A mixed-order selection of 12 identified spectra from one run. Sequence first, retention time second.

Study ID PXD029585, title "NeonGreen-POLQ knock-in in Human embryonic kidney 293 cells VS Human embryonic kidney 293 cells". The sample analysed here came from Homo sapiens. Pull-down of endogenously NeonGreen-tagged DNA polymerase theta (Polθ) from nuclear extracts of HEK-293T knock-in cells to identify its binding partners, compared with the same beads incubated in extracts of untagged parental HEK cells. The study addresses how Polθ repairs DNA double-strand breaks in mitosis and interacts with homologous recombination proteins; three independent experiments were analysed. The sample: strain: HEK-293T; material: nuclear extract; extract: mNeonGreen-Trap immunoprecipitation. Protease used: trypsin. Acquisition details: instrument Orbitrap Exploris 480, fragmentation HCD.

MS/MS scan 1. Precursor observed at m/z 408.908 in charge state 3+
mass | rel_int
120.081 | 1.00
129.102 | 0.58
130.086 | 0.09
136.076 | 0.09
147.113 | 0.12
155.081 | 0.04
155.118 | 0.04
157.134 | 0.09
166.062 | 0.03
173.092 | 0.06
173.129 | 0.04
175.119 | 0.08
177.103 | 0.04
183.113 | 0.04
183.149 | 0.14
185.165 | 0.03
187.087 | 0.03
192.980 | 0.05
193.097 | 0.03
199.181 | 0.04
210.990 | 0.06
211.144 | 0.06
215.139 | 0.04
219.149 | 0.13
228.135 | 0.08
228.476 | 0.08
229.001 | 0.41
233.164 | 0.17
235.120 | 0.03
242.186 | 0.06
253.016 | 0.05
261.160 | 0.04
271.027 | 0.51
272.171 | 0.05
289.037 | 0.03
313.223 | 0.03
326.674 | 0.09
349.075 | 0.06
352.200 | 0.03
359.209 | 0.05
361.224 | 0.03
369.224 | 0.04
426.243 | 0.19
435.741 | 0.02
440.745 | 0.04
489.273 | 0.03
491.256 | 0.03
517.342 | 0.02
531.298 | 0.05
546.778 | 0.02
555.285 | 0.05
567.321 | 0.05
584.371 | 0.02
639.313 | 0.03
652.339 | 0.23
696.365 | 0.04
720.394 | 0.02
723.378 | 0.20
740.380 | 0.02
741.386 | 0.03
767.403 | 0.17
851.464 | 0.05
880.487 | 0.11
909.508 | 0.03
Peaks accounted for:
120.081	immonium F
175.119	y1
233.164	a2
261.160	b2
272.171	y2
313.223	internal IKA
326.674	y6 2+
352.200	y3-NH3
369.224	y3
426.243	y4
555.285	y5
652.339	y6
723.378	y7
851.464	y8
Best candidate: FLIKAPEGPPR - very strong, 99%
tR = 45.5 min

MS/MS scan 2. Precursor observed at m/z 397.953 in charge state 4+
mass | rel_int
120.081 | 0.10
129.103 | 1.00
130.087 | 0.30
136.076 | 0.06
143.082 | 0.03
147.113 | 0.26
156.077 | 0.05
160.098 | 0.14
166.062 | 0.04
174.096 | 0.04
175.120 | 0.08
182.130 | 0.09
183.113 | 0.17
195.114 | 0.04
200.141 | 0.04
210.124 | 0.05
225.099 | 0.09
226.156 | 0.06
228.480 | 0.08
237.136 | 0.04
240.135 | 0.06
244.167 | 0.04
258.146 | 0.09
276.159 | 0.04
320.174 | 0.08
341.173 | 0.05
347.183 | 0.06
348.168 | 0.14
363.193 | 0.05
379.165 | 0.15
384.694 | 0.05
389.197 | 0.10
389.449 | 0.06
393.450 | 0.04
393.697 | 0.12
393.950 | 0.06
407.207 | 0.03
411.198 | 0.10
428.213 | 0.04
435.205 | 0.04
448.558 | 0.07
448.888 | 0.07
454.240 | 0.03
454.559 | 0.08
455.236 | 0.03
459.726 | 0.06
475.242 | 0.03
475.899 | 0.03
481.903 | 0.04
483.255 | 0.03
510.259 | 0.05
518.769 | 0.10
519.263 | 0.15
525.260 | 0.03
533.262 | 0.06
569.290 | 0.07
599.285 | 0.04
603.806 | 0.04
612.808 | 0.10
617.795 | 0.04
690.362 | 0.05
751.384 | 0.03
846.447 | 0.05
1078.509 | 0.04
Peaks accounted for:
120.081	immonium F
129.103	y1-H2O
130.087	y1-NH3
147.113	y1
174.096	b3-H2O 2+
200.141	a2
210.124	b2-H2O
225.099	internal HS
237.136	internal VH
258.146	y2-H2O
276.159	y2
341.173	y11 4+
347.183	b3-H2O
348.168	b3-NH3
379.165	y3
393.450	precursor-H2O 4+
393.697	precursor-NH3 4+
393.950	precursor-NH3 4+ isotope
411.198	b7-NH3 2+
435.205	b4-NH3
454.240	y7 2+
454.559	y11 3+
459.726	b8-NH3 2+
510.259	y8-NH3 2+
518.769	y8 2+
533.262	b9-NH3 2+
569.290	y9 2+
603.806	y10-H2O 2+
612.808	y10 2+
751.384	y6
Best candidate: QVHSTERPFKCEK - very strong, 99%
tR = 15.2 min

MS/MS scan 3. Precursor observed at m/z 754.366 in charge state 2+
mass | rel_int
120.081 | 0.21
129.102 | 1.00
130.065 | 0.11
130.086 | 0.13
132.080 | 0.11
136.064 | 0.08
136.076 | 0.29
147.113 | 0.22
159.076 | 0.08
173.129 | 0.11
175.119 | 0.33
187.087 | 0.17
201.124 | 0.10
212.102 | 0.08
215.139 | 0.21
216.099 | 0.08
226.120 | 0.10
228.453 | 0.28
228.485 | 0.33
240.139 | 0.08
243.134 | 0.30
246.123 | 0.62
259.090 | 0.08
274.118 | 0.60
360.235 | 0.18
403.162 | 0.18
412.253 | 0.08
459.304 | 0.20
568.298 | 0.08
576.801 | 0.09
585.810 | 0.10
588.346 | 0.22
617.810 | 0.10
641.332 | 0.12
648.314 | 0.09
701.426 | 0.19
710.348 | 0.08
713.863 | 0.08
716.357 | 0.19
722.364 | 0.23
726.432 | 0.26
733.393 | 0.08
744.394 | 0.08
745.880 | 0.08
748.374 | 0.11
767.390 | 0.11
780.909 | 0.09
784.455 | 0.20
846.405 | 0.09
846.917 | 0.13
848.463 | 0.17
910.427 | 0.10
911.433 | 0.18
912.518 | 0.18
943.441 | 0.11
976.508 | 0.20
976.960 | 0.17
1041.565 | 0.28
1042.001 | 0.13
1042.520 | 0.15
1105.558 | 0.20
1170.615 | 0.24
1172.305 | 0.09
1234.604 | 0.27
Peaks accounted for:
129.102	y1-H2O
130.086	y1-NH3
147.113	y1
246.123	a2
274.118	b2
360.235	y3
403.162	b3
459.304	y4
585.810	y10-CH4SO 2+
588.346	y5
617.810	y10 2+
701.426	y6
722.364	precursor-CH4SO 2+
848.463	y7
976.508	y8
1041.565	y9-CH4SO
1105.558	y9
1170.615	y10-CH4SO
1234.604	y10
Best candidate: SWEEQM[+15.9949]IEVGRK - very strong, 99%
tR = 43.0 min

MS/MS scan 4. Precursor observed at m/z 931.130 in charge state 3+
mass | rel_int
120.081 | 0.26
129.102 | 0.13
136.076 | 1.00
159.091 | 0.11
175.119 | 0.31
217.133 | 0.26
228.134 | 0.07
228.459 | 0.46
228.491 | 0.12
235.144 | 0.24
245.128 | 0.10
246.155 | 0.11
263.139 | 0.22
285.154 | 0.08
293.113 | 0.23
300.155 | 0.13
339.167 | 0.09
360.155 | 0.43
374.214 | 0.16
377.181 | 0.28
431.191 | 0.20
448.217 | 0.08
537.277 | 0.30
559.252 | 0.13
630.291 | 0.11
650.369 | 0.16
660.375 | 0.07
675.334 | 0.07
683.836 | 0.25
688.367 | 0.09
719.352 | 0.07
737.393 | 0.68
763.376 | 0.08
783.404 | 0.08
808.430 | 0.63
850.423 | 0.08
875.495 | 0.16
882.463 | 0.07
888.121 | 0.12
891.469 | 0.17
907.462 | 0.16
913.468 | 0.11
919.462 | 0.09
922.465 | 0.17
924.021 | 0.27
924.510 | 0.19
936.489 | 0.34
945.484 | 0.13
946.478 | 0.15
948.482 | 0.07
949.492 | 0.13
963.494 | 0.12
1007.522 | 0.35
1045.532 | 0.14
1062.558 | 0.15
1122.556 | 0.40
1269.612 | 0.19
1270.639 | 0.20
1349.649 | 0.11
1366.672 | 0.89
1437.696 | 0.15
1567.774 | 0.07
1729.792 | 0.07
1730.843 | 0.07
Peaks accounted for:
120.081	immonium F
136.076	immonium Y
175.119	y1
228.134	internal NL
235.144	a2
245.128	b2-H2O
246.155	y2
263.139	b2
285.154	internal NLG
293.113	internal YE
360.155	b3-NH3
374.214	y3
377.181	b3
431.191	internal APFD
537.277	y4
559.252	internal PFDAQ
630.291	internal PFDAQA
650.369	y5
660.375	b6
675.334	y12-NH3 2+
683.836	y12 2+
719.352	y13 2+
737.393	y6
763.376	b7
808.430	y7
850.423	b8
919.462	y8-NH3
936.489	y8
945.484	b9-H2O
946.478	b9-NH3
963.494	b9
1007.522	y9
1045.532	b10-NH3
1062.558	b10
1122.556	y10
1269.612	y11
1349.649	y12-NH3
1366.672	y12
1437.696	y13
1729.792	y15
Best candidate: YVNLGLCSLVYEAPFDAQASLYQAR - very strong, 99%
tR = 102.0 min

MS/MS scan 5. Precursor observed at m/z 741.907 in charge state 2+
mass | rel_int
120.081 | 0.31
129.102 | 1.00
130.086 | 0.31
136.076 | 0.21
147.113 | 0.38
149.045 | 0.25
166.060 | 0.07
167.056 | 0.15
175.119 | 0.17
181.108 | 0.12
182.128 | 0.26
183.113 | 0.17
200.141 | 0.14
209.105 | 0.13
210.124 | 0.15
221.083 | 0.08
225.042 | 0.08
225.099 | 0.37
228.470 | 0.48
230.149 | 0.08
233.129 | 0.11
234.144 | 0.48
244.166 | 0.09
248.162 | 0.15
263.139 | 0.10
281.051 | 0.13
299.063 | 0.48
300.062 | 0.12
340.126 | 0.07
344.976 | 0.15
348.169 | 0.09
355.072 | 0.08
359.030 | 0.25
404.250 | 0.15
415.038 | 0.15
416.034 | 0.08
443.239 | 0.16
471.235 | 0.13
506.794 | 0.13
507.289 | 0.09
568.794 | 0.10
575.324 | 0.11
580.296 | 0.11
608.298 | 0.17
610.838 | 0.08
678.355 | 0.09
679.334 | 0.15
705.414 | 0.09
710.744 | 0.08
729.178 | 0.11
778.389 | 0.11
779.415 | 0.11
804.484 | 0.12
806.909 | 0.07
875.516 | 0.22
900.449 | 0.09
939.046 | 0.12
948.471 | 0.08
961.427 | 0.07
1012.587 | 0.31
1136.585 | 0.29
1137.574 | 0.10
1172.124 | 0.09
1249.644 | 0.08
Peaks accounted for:
129.102	y1-H2O
130.086	y1-NH3
136.076	immonium Y
147.113	y1
234.144	y2
263.139	b2
404.250	y4
443.239	a4
471.235	b4
506.794	y10 2+
568.794	b11 2+
575.324	y11 2+
580.296	a5
608.298	b5
610.838	y12 2+
679.334	b6
705.414	y7
778.389	b7
804.484	y8
875.516	y9
948.471	b9-H2O
1012.587	y10
1136.585	b11
Best candidate: VYAHHAVSTLGISK - very strong, 99%
tR = 28.6 min

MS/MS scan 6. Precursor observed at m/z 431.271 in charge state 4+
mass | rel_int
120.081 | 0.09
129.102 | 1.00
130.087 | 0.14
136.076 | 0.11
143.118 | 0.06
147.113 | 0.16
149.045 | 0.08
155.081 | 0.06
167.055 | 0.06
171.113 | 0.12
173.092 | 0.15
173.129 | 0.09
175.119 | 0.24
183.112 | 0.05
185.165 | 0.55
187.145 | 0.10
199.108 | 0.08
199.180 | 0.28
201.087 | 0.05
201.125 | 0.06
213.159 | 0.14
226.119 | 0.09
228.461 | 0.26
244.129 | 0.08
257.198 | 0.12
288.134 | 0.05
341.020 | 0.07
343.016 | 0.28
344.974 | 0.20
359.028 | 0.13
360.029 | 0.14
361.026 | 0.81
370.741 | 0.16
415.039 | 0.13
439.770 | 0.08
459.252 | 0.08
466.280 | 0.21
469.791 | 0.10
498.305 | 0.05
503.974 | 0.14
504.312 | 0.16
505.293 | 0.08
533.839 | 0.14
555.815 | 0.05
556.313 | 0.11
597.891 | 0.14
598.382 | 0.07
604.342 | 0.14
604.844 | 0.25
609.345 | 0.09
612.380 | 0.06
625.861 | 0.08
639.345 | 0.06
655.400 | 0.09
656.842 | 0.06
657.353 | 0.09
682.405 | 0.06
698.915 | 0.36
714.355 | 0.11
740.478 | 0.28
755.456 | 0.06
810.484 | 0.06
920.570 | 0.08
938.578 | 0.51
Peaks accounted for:
129.102	y1-H2O
130.087	y1-NH3
147.113	y1
185.165	a2
213.159	b2
370.741	y6 2+
459.252	internal SDKK
466.280	y12 3+
469.791	y8 2+
503.974	y13 3+
504.312	y13 3+ isotope
533.839	y9 2+
597.891	y10 2+
655.400	y11 2+
682.405	b12 2+
698.915	y12 2+
740.478	y6
755.456	y13 2+
920.570	y8-H2O
938.578	y8
Best candidate: VLLSDKKPTPQRVIK - very strong, 99%
tR = 27.9 min

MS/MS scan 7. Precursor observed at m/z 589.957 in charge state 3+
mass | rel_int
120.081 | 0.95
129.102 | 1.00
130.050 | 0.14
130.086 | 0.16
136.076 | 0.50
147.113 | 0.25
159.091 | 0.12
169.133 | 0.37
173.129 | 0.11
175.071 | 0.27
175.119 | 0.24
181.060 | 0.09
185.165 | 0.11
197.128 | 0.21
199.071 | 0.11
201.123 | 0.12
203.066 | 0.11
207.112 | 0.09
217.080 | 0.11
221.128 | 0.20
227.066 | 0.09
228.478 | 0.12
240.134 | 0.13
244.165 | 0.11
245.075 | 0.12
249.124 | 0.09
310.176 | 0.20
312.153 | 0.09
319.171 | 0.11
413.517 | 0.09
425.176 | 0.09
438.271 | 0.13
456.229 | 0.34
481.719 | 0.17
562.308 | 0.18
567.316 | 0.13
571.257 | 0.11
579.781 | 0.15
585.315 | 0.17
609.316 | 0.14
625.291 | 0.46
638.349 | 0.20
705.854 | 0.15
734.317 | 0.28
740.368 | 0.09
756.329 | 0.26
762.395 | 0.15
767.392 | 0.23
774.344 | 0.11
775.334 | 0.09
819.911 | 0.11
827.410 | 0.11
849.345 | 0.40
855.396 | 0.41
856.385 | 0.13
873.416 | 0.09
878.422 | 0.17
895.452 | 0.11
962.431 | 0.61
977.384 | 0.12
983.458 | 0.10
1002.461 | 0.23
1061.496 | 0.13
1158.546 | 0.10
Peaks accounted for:
129.102	y1-H2O
130.086	y1-NH3
136.076	immonium Y
147.113	y1
217.080	a2
227.066	b2-H2O
245.075	b2
310.176	y2
438.271	y3
567.316	y4
625.291	b5-H2O
638.349	y5
705.854	y11 2+
756.329	b6-H2O
762.395	y12 2+
767.392	y6
774.344	b6
819.911	y13 2+
855.396	b7-H2O
856.385	b7-NH3
873.416	b7
878.422	y7-NH3
895.452	y7
983.458	b8-H2O
Best candidate: EDIERMVQEAEKYK - very strong, 99%
tR = 59.0 min

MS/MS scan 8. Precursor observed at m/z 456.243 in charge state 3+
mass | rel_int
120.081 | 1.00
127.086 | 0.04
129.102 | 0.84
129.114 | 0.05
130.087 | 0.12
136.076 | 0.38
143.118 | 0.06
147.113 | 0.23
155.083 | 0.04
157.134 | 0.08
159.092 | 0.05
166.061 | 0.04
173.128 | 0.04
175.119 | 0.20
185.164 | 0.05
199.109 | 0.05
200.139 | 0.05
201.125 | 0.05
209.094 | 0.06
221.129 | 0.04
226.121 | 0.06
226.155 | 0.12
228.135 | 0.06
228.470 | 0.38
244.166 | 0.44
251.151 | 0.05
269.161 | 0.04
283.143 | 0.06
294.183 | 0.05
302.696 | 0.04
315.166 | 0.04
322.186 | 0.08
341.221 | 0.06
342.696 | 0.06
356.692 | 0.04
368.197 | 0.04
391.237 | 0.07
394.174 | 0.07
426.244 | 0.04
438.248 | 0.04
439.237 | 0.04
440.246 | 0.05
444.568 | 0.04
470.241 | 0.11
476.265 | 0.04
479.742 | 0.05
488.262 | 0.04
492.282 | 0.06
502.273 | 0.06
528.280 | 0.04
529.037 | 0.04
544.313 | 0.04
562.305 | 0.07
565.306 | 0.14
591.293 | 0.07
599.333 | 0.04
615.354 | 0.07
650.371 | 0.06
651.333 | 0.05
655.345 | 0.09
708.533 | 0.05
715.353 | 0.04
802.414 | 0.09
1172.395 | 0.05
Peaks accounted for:
120.081	immonium F
129.102	y1-H2O
130.087	y1-NH3
136.076	immonium Y
147.113	y1
200.139	internal KA
226.121	b2-H2O
226.155	y2-H2O
244.166	y2
251.151	internal LH
315.166	b3
322.186	internal ALH
356.692	b6 2+
391.237	y3
470.241	y7 2+
479.742	b8-H2O 2+
492.282	y4
562.305	y9 2+
565.306	b5
655.345	y5
802.414	y6
Best candidate: DKALHFYTFPK - very strong, 99%
tR = 48.8 min

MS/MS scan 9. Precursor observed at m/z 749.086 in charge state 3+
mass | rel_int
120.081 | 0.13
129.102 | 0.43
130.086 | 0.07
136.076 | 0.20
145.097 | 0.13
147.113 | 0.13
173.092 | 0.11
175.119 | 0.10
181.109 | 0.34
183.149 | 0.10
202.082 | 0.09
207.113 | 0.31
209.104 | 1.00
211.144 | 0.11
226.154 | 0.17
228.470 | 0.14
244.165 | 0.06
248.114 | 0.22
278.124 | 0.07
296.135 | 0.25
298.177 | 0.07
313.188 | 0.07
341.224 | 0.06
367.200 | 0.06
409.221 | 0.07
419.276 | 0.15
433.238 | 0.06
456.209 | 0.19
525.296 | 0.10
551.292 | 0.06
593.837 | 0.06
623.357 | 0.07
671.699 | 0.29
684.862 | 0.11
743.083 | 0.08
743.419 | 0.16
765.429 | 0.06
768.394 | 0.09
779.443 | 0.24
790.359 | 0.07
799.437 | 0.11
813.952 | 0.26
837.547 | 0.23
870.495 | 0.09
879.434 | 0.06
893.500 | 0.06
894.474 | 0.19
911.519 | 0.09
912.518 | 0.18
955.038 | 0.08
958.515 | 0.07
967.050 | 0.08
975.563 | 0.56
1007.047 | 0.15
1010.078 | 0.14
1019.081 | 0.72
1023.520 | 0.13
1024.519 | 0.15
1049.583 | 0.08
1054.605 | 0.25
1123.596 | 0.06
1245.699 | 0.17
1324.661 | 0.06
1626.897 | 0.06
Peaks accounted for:
120.081	immonium F
129.102	y1-H2O
130.086	y1-NH3
147.113	y1
181.109	a2
183.149	internal PI-CO
209.104	b2
211.144	internal PI
226.154	y2-H2O
244.165	y2
278.124	b3-H2O
296.135	b3
298.177	y3-NH3
419.276	y7 2+
593.837	y10 2+
743.083	precursor-H2O 3+
743.419	precursor-NH3 3+
765.429	y13 2+
813.952	y14 2+
837.547	y7
870.495	y15 2+
967.050	y17-NH3 2+
975.563	y17 2+
1010.078	y18-H2O 2+
1019.081	y18 2+
1054.605	y19 2+
1626.897	y14
Best candidate: HASPILPITEFSDIPRRAPK - very strong, 99%
tR = 56.1 min

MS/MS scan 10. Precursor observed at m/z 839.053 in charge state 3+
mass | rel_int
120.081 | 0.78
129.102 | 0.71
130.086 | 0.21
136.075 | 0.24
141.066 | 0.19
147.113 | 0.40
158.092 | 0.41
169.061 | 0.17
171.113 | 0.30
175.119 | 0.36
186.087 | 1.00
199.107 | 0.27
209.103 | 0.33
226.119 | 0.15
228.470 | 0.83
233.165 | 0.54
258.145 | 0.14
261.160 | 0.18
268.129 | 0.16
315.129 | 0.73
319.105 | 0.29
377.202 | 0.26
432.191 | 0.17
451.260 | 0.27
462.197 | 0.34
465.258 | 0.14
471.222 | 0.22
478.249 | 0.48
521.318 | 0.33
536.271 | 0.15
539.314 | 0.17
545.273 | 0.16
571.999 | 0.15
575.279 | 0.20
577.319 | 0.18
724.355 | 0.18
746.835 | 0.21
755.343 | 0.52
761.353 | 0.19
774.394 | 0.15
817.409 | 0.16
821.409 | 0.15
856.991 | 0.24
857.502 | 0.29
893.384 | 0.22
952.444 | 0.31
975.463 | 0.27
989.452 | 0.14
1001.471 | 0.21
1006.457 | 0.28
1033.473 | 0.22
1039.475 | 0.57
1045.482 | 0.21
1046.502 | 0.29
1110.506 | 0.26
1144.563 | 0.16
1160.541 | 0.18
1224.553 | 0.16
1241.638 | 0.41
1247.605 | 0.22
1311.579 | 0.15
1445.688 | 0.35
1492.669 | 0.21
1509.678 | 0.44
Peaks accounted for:
120.081	immonium F
129.102	y1-H2O
130.086	y1-NH3
147.113	y1
158.092	a2
169.061	b2-NH3
171.113	internal PT-CO
186.087	b2
199.107	internal PT
233.165	internal FL-CO
258.145	y2-H2O
261.160	internal FL
315.129	b3
319.105	internal TCN
377.202	y3
432.191	internal LTCN
462.197	b4
471.222	internal PTSNA
478.249	y4
575.279	b5
577.319	y5
724.355	y6
746.835	y14-NH3 2+
755.343	y14 2+
774.394	y7-CH4SO
893.384	b8
952.444	y8
989.452	b9-NH3
1006.457	b9
1039.475	y9
1110.506	y10
1224.553	y11
1311.579	y12
1445.688	y14-CH4SO
1492.669	y14-NH3
1509.678	y14
Best candidate: NAEFLTCNIPTSNASNNM[+15.9949]VTTEK - very strong, 99%
tR = 63.7 min

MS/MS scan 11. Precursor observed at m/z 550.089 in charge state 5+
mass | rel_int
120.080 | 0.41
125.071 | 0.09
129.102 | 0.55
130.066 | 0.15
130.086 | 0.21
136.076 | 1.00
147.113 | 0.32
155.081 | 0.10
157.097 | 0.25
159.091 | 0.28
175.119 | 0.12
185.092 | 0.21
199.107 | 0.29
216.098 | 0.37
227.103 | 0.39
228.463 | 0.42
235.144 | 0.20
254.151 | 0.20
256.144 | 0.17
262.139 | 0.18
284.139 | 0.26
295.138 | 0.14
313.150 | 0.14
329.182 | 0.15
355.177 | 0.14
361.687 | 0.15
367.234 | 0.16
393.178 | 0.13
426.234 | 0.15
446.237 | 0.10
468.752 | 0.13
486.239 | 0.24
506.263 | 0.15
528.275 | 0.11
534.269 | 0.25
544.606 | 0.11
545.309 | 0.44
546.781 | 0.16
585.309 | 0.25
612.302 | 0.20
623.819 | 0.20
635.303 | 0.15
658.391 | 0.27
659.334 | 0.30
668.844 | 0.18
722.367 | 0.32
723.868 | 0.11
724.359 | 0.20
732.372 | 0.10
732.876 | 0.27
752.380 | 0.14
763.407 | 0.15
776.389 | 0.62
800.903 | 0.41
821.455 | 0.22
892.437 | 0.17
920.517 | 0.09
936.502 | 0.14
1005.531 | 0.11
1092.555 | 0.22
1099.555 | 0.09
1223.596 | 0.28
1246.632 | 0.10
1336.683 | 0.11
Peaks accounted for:
120.080	immonium F
129.102	internal GV-CO
136.076	immonium Y
155.081	internal PG
157.097	internal GV
159.091	immonium W
199.107	internal PE-CO
227.103	internal PE
254.151	internal PGV
256.144	internal PW-CO
284.139	internal PW
355.177	internal PWA
361.687	y6 2+
367.234	internal PGVI
446.237	b4
468.752	y8 2+
486.239	y4
528.275	b5-NH3
534.269	y13 3+
545.309	b5
585.309	y5
623.819	y10 2+
658.391	b6
659.334	y11 2+
722.367	y6
752.380	y12 2+
800.903	y13 2+
821.455	b7
920.517	b8
936.502	y8
1092.555	y18-H2O 2+
1099.555	y9
1246.632	y10
Best candidate: KYPGVIYVPEPWAFYTLHVSSRH - very strong, 99%
tR = 74.4 min

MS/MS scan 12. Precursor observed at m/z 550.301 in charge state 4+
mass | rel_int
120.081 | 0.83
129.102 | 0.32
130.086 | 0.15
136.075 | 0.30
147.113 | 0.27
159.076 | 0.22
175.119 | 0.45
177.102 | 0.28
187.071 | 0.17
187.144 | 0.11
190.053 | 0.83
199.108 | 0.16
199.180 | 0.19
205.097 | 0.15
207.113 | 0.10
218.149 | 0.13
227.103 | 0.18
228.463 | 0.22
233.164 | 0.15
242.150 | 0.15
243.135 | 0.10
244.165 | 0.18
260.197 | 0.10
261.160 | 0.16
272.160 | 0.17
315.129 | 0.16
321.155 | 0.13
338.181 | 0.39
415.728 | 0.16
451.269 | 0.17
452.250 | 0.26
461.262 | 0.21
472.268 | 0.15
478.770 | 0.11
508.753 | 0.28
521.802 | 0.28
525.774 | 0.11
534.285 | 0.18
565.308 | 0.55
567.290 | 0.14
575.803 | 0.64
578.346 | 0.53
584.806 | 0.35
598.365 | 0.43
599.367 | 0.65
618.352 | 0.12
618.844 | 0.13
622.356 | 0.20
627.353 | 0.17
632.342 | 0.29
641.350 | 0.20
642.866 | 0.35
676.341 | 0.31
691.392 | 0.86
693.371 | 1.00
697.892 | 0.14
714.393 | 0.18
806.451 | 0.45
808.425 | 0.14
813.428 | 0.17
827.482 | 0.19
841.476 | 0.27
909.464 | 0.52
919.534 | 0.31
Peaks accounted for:
120.081	immonium F
159.076	a2
175.119	y1
187.071	b2
315.129	b3
415.728	y6 2+
461.262	y11 3+
472.268	y7 2+
521.802	y8 2+
578.346	y9 2+
642.866	y10 2+
691.392	y11 2+
714.393	y17 3+
813.428	y6-NH3
Best candidate: GEQLFLEPELVIPHRQHR - very strong, 99%
tR = 57.3 min